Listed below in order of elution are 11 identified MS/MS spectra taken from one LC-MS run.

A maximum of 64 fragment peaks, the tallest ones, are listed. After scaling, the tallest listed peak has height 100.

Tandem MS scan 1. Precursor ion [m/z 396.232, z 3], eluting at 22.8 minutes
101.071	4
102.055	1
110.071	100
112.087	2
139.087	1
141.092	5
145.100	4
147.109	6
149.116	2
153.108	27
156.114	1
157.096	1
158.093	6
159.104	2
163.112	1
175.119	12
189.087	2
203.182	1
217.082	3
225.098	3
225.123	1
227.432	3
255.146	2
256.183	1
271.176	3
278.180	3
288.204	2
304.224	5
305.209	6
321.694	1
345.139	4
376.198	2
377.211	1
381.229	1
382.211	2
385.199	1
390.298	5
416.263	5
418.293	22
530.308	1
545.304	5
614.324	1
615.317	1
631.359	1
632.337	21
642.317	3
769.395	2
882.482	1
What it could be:
1) [+304.2054]-LHSEQLR [0.99]
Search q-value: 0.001; Order taken from the database: none
Fragment matches:
ion	m/z
immonium Q	101.071
immonium E	102.055
immonium H	110.071
immonium R-NH3	112.087
y1-NH3	158.093
y1	175.119
SE-CO internal	189.087
SE internal	217.082
HS internal	225.098
y2-NH3	271.176
b2++	278.180
y2	288.204
b3++	321.694
SEQ internal	345.139
y6-H2O++	376.198
b4-H2O++	377.211
y6++	385.199
a1	390.298
y3	416.263
b1	418.293
y4	545.304
y5-H2O	614.324
y5-NH3	615.317
y5	632.337
y6	769.395

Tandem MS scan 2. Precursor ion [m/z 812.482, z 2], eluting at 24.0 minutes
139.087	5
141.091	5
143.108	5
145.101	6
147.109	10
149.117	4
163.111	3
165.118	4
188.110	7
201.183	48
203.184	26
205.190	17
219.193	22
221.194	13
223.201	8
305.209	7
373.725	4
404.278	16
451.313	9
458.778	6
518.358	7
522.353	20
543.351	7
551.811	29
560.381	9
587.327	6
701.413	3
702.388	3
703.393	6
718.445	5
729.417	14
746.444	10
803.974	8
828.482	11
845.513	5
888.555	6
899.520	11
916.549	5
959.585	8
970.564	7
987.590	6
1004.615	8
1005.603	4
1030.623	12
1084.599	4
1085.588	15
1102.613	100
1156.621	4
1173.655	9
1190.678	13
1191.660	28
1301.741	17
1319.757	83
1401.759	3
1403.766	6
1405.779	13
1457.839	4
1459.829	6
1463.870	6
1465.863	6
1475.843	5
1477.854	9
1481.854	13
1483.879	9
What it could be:
1) [+304.2054]-VRGEVAADAK[+304.2054] [0.99]
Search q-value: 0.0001; Order taken from the database: G3-E4
Fragment matches:
ion	m/z
tag ion	305.209
b1	404.278
y1	451.313
b6++	458.778
y2	522.353
b2-NH3	543.351
b8++	551.811
b2	560.381
b9++	587.327
a4	718.445
b4-NH3	729.417
b4	746.444
p-NH3++	803.974
b5-NH3	828.482
b5	845.513
a6	888.555
b6-NH3	899.520
b6	916.549
a7	959.585
b7-NH3	970.564
b7	987.590
b8-H2O	1084.599
b8-NH3	1085.588
b8	1102.613
b9-NH3	1156.621
b9	1173.655

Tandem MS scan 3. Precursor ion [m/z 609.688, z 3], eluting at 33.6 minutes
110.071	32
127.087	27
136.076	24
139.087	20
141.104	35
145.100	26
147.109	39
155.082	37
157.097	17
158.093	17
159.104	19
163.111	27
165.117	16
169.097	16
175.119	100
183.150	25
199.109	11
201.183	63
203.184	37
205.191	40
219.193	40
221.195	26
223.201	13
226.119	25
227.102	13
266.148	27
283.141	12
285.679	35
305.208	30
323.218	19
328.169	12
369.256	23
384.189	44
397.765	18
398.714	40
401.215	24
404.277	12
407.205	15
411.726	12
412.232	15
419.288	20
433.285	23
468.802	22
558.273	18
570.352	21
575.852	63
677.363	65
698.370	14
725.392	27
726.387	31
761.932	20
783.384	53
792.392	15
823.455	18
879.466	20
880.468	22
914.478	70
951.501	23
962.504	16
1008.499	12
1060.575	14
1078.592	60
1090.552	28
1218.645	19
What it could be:
1) [+304.2054]-K[+304.2054]GAAVDYLPER [0.99]
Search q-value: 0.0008; Order taken from the database: Y7-L8, P9-E10
Fragment matches:
ion	m/z
immonium Y	136.076
y1-NH3	158.093
y1	175.119
b1++	369.256
y3-NH3	384.189
b2++	397.765
y3	401.215
b3++	433.285
b4++	468.802
b6++	575.852
y5	677.363
y6	792.392
y8	962.504
y10	1090.552

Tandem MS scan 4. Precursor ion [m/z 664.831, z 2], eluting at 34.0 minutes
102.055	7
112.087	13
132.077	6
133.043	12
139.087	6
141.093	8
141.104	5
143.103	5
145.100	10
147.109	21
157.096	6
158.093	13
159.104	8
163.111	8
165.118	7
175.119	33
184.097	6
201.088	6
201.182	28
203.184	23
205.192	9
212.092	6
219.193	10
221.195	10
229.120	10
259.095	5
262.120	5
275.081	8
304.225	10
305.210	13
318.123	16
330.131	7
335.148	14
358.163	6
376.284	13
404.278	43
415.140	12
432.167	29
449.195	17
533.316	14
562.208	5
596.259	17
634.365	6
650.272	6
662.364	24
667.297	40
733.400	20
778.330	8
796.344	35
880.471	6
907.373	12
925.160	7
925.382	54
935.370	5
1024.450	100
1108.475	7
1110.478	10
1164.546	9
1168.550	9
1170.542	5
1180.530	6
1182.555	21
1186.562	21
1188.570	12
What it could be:
1) [+304.2054]-VEEAFNC[+57.0215]R [0.99]
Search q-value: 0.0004; Order taken from the database: none
Fragment matches:
ion	m/z
immonium E	102.055
immonium R-NH3	112.087
immonium C(cam)	133.043
y1-NH3	158.093
y1	175.119
EA internal	201.088
FN internal	262.120
NC[+57.0215] internal	275.081
tag ion	305.210
y2-NH3	318.123
EEA internal	330.131
y2	335.148
a1	376.284
b1	404.278
y3-NH3	432.167
y3	449.195
b2	533.316
y4	596.259
a3	634.365
y5-NH3	650.272
b3	662.364
y5	667.297
b4	733.400
y6-H2O	778.330
y6	796.344
b5	880.471
y7-H2O	907.373
y7	925.382

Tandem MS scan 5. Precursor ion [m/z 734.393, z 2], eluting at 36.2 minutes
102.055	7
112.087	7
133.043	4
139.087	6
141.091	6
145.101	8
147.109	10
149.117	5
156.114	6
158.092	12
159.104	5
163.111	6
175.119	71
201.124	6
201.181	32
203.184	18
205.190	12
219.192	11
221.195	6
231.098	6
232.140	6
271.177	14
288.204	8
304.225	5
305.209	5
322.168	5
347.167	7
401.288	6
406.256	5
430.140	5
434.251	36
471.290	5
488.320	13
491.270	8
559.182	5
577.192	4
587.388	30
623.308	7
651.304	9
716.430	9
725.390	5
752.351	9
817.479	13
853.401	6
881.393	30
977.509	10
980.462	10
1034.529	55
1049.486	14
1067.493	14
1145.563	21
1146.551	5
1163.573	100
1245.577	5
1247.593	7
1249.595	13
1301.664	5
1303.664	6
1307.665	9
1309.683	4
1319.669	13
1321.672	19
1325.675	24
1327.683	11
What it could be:
1) [+304.2054]-EGC[+57.0215]TEVSLLR [0.99]
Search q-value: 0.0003; Order taken from the database: none
Fragment matches:
ion	m/z
immonium E	102.055
immonium R-NH3	112.087
immonium C(cam)	133.043
y1-NH3	158.092
y1	175.119
SL internal	201.124
TE internal	231.098
y2-NH3	271.177
y2	288.204
y3	401.288
a1	406.256
b1	434.251
y4-NH3	471.290
y4	488.320
b2	491.270
y5	587.388
a3	623.308
b3	651.304
y6	716.430
p-H2O++	725.390
b4	752.351
y7	817.479
a5	853.401
b5	881.393
y8	977.509
b6	980.462
y9	1034.529
b7-H2O	1049.486
b7	1067.493

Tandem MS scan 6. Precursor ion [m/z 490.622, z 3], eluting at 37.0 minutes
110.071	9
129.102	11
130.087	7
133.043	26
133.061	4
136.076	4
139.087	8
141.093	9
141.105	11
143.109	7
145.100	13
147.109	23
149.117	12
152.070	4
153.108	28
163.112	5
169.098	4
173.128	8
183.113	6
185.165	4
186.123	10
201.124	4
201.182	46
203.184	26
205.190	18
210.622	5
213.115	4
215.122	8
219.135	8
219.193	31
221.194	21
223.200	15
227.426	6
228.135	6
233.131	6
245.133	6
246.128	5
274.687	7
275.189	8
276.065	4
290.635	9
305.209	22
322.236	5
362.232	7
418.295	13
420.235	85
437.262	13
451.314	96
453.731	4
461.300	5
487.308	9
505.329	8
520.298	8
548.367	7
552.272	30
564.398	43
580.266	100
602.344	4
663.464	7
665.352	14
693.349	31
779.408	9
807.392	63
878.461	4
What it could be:
1) [+304.2054]-DC[+57.0215]LNVLK[+304.2054] [0.99]
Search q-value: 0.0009; Order taken from the database: none
Fragment matches:
ion	m/z
immonium C(cam)	133.043
tag ion	305.209
b1	420.235
y1	451.314
a2	552.272
y2	564.398
b2	580.266
y3	663.464
a3	665.352
b3	693.349
b4	807.392

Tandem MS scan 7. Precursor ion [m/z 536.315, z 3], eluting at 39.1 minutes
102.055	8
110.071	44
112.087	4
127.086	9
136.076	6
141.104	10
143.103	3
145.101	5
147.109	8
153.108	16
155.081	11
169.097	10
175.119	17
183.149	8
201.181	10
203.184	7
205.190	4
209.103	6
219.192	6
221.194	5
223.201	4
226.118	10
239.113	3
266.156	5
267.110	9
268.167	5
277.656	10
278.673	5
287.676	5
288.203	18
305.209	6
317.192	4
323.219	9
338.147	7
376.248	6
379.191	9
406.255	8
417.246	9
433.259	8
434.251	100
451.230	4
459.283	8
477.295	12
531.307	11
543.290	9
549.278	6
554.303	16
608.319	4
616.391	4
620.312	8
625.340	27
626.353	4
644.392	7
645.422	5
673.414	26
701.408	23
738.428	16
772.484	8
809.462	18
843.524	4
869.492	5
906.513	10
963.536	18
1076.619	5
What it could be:
1) [+304.2054]-EPLGPALAHELR [0.90]
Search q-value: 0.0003; Order taken from the database: none
Fragment matches:
ion	m/z
immonium E	102.055
immonium H	110.071
immonium R-NH3	112.087
GP-CO internal	127.086
GP internal	155.081
PA internal	169.097
y1	175.119
AH internal	209.103
GPA internal	226.118
HE-CO internal	239.113
HE internal	267.110
PLG internal	268.167
y4++	277.656
y2	288.203
AHE internal	338.147
a1	406.255
y3	417.246
b1	434.251
LAHE internal	451.230
b2	531.307
y4	554.303
y5-NH3	608.319
a3	616.391
y5	625.340
b3	644.392
a4	673.414
b4	701.408
y6	738.428
y7	809.462
y8	906.513
y9	963.536
y10	1076.619

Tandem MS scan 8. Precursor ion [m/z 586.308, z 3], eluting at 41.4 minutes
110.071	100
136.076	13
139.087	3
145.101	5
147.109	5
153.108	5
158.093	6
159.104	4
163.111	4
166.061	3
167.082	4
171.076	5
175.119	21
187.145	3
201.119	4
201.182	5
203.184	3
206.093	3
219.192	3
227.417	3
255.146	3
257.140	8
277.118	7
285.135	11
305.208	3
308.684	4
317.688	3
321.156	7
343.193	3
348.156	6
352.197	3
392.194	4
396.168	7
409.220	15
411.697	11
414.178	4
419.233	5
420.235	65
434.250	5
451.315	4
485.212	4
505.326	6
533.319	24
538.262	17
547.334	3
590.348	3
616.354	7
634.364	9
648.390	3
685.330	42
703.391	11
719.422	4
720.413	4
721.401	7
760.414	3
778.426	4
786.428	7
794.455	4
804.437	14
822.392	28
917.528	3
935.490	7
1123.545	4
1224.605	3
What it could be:
1) [+304.2054]-DITSTIHFEAYR [0.99]
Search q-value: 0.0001; Order taken from the database: A10-Y11
Fragment matches:
ion	m/z
immonium H	110.071
immonium Y	136.076
y1-NH3	158.093
y1	175.119
HF-CO internal	257.140
FE internal	277.118
HF internal	285.135
y2-NH3	321.156
FEA internal	348.156
TIH internal	352.197
y3-NH3	392.194
HFE-H2O internal	396.168
y3	409.220
y6++	411.697
HFE internal	414.178
b1	420.235
HFEA internal	485.212
a2	505.326
b2	533.319
y4	538.262
b3-H2O	616.354
b3	634.364
y5	685.330
b4-H2O	703.391
b4	721.401
b5-H2O	804.437
y6	822.392
b6-H2O	917.528
y7	935.490
y9	1123.545
y10	1224.605

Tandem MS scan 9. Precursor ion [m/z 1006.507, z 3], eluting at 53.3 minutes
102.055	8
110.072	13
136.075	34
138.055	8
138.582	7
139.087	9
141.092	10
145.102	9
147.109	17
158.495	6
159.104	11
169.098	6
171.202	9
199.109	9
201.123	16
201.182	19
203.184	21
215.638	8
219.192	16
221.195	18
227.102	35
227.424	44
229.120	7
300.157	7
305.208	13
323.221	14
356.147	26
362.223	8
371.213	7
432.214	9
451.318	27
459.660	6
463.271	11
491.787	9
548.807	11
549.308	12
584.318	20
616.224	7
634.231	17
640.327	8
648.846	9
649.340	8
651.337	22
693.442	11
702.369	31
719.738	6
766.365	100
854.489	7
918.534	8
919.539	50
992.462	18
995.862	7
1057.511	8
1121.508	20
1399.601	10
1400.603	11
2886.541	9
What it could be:
1) [+304.2054]-GM[+15.9949]AADPEEYDLADLSSLPEIEK[+304.2054] [0.90]
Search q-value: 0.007; Order taken from the database: G1-A4, P6-E7, Y9-D10, L11-L17, P18-E19, I20-E21
Fragment matches:
ion	m/z
immonium E	102.055
immonium Y	136.075
DLA internal	300.157
PEE internal	356.147
y1	451.318
PEEYD internal	634.231
b4	651.337
y3	693.442
b5-CH4SO	702.369
b5	766.365
y5	919.539
b7	992.462
b8-CH4SO	1057.511
b8	1121.508
b10	1399.601
b10 iso1	1400.603

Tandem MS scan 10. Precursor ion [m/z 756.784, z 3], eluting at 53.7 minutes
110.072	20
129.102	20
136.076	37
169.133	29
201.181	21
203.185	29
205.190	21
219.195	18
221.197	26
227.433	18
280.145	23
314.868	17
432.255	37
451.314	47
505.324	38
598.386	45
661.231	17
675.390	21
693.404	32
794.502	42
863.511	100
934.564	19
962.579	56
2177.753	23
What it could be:
1) [+304.2054]-TVTSLGVVADGVAPVFK[+304.2054] [0.90]
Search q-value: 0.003; Order taken from the database: T1-V2, T3-S4, L5-G6, V8-A13, P14-V15
Fragment matches:
ion	m/z
y1	451.314
b2	505.324
y2	598.386
b4-H2O	675.390
b4	693.404
y4	794.502
b6	863.511
b7	962.579

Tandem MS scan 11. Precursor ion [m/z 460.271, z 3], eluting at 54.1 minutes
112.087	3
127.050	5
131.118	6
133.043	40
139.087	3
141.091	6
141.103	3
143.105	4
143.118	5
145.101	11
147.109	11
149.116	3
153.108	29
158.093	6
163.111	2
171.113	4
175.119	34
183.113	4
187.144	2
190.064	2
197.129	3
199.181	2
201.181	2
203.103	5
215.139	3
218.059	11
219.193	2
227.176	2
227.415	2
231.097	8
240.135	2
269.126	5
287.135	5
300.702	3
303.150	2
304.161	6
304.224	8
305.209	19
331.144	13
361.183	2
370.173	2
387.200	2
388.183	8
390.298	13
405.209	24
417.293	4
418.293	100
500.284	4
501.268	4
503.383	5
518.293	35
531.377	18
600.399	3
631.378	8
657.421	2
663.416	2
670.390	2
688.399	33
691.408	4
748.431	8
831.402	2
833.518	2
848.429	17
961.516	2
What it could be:
1) [+304.2054]-LLC[+57.0215]GLLTER [0.99]
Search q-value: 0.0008; Order taken from the database: none
Fragment matches:
ion	m/z
immonium R-NH3	112.087
immonium C(cam)	133.043
GL-CO internal	143.118
y1-NH3	158.093
GL internal	171.113
y1	175.119
LT-CO internal	187.144
C[+57.0215]G-CO internal	190.064
LT-H2O internal	197.129
LL-CO internal	199.181
TE-CO internal	203.103
LT internal	215.139
C[+57.0215]G internal	218.059
LL internal	227.176
TE internal	231.097
y2-NH3	287.135
y2	304.161
LC[+57.0215]G internal	331.144
y3-H2O	387.200
y3-NH3	388.183
a1	390.298
y3	405.209
b1	418.293
y4-H2O	500.284
y4-NH3	501.268
a2	503.383
y4	518.293
b2	531.377
y5	631.378
a3	663.416
y6-H2O	670.390
y6	688.399
b3	691.408
b4	748.431
y7-NH3	831.402
y7	848.429
y8	961.516

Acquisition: Source organism: Capra hircus. Sample conditions: strain: Anhui white goat; material: ovary; itraq mix: prepubertal and pubertal ovaries. Protein cleavage by trypsin. Spectrometer: Q Exactive HF.